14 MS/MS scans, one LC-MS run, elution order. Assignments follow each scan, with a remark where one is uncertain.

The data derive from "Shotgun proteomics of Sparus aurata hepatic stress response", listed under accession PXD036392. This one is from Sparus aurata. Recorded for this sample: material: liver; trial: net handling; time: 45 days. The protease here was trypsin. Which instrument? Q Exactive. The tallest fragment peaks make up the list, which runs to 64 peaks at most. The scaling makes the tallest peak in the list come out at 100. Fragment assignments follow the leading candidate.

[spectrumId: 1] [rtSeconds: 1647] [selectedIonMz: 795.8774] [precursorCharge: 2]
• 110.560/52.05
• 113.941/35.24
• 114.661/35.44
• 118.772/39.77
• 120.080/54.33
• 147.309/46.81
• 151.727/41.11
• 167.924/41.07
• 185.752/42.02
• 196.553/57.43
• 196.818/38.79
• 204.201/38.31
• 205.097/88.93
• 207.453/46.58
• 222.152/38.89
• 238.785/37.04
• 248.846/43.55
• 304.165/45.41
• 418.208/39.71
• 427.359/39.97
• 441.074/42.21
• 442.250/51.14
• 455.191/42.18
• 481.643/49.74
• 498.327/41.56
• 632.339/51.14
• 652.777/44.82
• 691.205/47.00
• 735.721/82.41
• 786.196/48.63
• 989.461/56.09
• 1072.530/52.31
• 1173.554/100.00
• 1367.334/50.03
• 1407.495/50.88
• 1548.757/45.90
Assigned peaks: 632.339 y5+; 989.461 y8+; 1173.554 y10+; 205.097 b2+; 304.165 b3+; 418.208 b4+; 120.080 immonium F
Best match: FGVNPSNNETQQQK, probability 90%
Modifications: none | Error: -2.0 ppm | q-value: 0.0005

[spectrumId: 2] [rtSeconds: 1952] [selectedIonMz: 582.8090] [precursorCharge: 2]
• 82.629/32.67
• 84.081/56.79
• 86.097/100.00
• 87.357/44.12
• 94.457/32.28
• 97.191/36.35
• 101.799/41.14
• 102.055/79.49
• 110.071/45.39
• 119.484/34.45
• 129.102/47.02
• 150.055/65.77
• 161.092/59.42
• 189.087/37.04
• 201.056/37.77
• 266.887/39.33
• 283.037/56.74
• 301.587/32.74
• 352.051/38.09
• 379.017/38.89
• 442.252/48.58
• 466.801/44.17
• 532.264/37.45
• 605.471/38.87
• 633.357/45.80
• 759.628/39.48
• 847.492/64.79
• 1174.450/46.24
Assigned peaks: 633.357 y6+; 847.492 y8+; 189.087 b2+; 532.264 b5+; 129.102 y1-H2O+; 161.092 a2+; 84.081 immonium K-NH3; 86.097 immonium L/I; 102.055 immonium E
Best match: TSETLSQASLK, probability 90%
Modifications: none | Error: +0.1 ppm | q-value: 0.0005 | From protein: Tumor protein D52 (tpd52, A0A671U4S1)

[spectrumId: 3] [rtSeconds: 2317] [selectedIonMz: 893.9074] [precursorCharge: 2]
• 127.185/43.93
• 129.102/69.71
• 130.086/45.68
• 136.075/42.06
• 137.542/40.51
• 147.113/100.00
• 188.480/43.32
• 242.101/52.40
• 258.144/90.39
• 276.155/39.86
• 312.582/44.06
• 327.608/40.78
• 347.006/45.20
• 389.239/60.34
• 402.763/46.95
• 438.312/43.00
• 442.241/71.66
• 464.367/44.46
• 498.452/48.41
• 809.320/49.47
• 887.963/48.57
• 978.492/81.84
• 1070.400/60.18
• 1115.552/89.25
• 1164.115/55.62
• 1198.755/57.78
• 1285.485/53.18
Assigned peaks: 147.113 y1+; 276.155 y2+; 389.239 y3+; 978.492 y9+; 1115.552 y10+; 809.320 b7+; 1070.400 b9+; 1285.485 b12+; 129.102 y1-H2O+; 130.086 y1-NH3+; 258.144 y2-H2O+; 136.075 immonium Y
Best match: SGSNYYHTC[+57.0215]GGTLIEK, probability 90%
Modifications: carbamidomethylation on C9 | Error: +0.6 ppm | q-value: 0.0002 | From protein: pancreatic elastase (CELA1, A0A671UDT7)

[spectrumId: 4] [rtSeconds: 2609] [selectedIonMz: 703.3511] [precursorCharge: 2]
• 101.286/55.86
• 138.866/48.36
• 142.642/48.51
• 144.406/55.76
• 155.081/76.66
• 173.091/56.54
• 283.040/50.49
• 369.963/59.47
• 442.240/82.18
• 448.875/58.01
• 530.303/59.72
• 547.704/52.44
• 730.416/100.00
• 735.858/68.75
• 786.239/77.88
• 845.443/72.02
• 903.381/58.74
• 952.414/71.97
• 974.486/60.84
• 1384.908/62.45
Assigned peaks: 530.303 y4+; 730.416 y6+; 845.443 y7+; 974.486 y8+; 173.091 b2+; 155.081 b2-H2O+
Best match: ATSTAEDSLNQIR, probability 90%
Modifications: none | Error: +2.2 ppm | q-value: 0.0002 | From protein: Apolipoprotein A-IV (LOC115578371, A0A671Z2I7)

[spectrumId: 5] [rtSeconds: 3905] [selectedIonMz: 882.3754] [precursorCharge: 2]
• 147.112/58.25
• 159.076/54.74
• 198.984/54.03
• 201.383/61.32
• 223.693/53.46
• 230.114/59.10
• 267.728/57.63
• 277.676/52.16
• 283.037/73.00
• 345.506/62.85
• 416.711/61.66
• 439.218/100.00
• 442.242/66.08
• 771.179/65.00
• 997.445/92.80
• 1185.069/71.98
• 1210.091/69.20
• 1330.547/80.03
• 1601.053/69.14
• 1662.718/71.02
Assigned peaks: 147.112 y1+; 439.218 y3+; 997.445 y9+; 1330.547 y12+; 159.076 b2+; 230.114 b3+
Best match: SAAGFSDMDSPTSAYEK, probability 90%
Modifications: none | Error: +0.4 ppm | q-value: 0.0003 | From protein: Hematopoietic cell-specific Lyn substrate 1 (hcls1, A0A671W328)

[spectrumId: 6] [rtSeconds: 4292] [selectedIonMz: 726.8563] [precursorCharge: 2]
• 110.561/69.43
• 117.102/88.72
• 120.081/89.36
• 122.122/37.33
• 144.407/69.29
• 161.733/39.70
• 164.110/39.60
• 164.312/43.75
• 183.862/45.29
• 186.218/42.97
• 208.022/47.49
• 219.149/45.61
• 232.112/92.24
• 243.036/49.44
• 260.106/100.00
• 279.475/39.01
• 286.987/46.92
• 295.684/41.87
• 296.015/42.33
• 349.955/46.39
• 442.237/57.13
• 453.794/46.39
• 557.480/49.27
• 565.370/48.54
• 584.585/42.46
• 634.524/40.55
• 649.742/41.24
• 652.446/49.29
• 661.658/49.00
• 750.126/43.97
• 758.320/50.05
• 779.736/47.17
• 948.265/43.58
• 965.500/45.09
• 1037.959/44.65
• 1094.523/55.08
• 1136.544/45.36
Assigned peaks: 965.500 y9+; 1094.523 y10+; 260.106 b2+; 232.112 a2+
Best match: VC[+57.0215]VETVESGIMTK, probability 90%
Modifications: carbamidomethylation on C2 | Error: -1.3 ppm | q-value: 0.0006 | From protein: Isocitrate dehydrogenase [NADP] (IDH2, A0A671XGY4)

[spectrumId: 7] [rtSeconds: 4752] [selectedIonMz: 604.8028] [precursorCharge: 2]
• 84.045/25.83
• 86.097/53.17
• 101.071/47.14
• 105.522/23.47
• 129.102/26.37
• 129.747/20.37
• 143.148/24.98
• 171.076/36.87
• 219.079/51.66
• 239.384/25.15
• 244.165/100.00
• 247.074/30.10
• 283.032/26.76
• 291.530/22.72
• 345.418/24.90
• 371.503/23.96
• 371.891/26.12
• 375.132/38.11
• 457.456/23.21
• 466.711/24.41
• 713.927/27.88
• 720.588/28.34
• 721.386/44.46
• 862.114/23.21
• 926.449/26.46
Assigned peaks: 244.165 y2+; 721.386 y7+; 247.074 b2+; 375.132 b3+; 129.102 y1-H2O+; 219.079 a2+; 84.045 immonium Q-NH3; 86.097 immonium L/I; 101.071 immonium Q
Best match: DMQLGGYTVPK, probability 90%
Modifications: none | Error: +0.3 ppm | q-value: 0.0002 | From protein: Cytochrome P450, family 2, subfamily P, polypeptide 6 (LOC115591593, A0A671V956)

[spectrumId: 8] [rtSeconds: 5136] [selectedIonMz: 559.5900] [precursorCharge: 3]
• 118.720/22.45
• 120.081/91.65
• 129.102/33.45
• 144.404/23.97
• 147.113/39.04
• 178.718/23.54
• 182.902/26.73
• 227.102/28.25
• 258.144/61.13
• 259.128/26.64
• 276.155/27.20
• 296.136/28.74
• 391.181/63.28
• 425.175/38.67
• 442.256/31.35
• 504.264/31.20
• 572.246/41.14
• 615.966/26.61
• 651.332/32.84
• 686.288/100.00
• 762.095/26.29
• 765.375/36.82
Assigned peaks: 147.113 y1+; 276.155 y2+; 391.181 y3+; 504.264 y4+; 651.332 y5+; 765.375 y6+; 296.136 b3+; 425.175 b4+; 572.246 b5+; 686.288 b6+; 129.102 y1-H2O+; 258.144 y2-H2O+; 259.128 y2-NH3+; 227.102 internal-PE; 120.081 immonium F
Best match: SAHEFNPENFLDEK, probability 99%
Modifications: none | Error: +0.2 ppm | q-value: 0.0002 | From protein: Cytochrome P450, family 2, subfamily X, polypeptide 9 (LOC115586055, A0A671VMC7)

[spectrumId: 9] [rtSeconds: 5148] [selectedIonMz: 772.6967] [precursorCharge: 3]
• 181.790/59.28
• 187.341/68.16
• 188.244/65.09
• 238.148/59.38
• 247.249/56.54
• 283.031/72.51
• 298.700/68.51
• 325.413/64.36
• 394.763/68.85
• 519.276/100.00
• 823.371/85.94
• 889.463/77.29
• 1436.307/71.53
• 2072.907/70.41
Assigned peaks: 519.276 y5+; 889.463 y8+; 823.371 b8+
Best match: EGHQVSNAFEGAAEELQGSEVK, probability 60%

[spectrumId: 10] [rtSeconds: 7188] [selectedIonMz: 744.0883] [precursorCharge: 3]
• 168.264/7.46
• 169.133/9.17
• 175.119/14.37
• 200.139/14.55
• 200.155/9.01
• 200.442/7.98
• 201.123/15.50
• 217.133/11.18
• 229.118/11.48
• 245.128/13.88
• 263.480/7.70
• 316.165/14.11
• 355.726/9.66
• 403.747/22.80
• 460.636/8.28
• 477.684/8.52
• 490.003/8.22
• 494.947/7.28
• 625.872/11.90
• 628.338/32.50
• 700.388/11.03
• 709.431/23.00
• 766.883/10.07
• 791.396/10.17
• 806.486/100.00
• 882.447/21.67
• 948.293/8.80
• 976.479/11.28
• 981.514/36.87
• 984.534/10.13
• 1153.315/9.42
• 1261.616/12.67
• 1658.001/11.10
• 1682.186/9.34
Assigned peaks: 175.119 y1+; 709.431 y7+; 806.486 y8+; 403.747 y8++; 882.447 b9+; 981.514 b10+; 200.139 internal-AK; 217.133 internal-PF-CO; 245.128 internal-PF; 316.165 internal-PFA
Best match: EAGVHAFLGVPFAKPPVGPALR, probability 60%

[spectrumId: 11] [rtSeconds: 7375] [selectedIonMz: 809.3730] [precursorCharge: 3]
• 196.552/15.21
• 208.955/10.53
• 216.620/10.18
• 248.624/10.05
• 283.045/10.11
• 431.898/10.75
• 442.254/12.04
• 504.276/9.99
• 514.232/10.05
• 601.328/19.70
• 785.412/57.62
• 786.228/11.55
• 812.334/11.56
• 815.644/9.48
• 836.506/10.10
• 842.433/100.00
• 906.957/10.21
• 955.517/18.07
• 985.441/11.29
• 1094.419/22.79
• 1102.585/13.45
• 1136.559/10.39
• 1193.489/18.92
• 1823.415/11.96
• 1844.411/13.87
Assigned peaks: 504.276 y4+; 601.328 y5+; 785.412 y7+; 842.433 y8+; 955.517 y9+; 1102.585 y10+; 1094.419 b11+; 1193.489 b12+
Best match: SDFAQAC[+57.0215]ADAGVMFIGPSPETVR, probability 90%
Modifications: carbamidomethylation on C7 | Error: -2.9 ppm | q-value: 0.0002 | From protein: Pyruvate carboxylase (PC, A0A671YZ76)

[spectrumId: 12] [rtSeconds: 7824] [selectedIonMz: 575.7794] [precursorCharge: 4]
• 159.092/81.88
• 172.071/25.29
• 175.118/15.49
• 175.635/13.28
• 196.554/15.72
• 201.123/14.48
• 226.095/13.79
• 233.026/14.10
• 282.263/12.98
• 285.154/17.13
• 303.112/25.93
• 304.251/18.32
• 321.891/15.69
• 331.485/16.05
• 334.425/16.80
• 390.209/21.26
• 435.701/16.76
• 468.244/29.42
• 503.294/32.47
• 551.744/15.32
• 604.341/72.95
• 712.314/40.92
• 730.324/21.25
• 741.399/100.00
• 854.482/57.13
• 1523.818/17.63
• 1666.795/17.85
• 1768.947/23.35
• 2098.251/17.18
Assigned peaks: 175.118 y1+; 390.209 y3+; 503.294 y4+; 604.341 y5+; 741.399 y6+; 854.482 y7+; 730.324 b6+; 468.244 b4-H2O+; 712.314 b6-H2O+; 172.071 internal-GN; 285.154 internal-GNI; 303.112 internal-MGN; 159.092 immonium W
Best match: ELKDEDWDMGNIIHTLTNR, probability 90%
Modifications: none | Error: -0.8 ppm | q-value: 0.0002 | From protein: 1,4-alpha-glucan branching enzyme (GBE1, A0A671V463)

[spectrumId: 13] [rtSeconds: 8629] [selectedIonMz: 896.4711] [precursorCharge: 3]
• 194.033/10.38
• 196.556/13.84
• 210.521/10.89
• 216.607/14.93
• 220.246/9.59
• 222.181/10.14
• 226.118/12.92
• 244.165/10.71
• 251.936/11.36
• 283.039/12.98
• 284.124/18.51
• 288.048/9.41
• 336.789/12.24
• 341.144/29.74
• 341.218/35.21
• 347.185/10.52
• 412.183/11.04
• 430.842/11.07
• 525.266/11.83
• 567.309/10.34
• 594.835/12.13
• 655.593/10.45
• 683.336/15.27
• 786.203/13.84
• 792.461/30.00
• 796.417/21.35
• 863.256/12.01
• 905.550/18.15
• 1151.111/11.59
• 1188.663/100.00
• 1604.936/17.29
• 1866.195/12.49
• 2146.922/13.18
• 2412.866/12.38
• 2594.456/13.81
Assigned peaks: 244.165 y2+; 341.218 y3+; 567.309 y5+; 792.461 y7+; 905.550 y8+; 1188.663 y11+; 594.835 y11++; 1151.111 y22++; 284.124 internal-PAD; 341.144 internal-PQD; 412.183 internal-PQDA; 525.266 internal-PQDAL
Best match: SAMPQDALSALVDSLPADIPKPEPPK, probability 90%
Modifications: none | Error: +1.0 ppm | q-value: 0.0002 | From protein: Calpastatin (cast, A0A671UB59)

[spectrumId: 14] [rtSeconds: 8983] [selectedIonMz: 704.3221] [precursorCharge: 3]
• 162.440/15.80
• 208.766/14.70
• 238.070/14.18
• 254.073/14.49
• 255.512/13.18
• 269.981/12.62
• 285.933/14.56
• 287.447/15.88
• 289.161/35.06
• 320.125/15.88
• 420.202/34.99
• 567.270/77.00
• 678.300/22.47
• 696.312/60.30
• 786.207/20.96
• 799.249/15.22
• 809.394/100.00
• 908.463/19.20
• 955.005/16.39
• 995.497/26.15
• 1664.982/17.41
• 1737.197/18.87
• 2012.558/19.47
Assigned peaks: 289.161 y3+; 420.202 y4+; 567.270 y5+; 696.312 y6+; 809.394 y7+; 908.463 y8+; 995.497 y9+; 678.300 y6-H2O+
Best match: GGFESVGGYFDSVLEFMGGR, probability 90%
Modifications: none | Error: -1.0 ppm | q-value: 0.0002 | From protein: Group XIIB secretory phospholipase A2-like protein (PLA2G12B, A0A671TP37)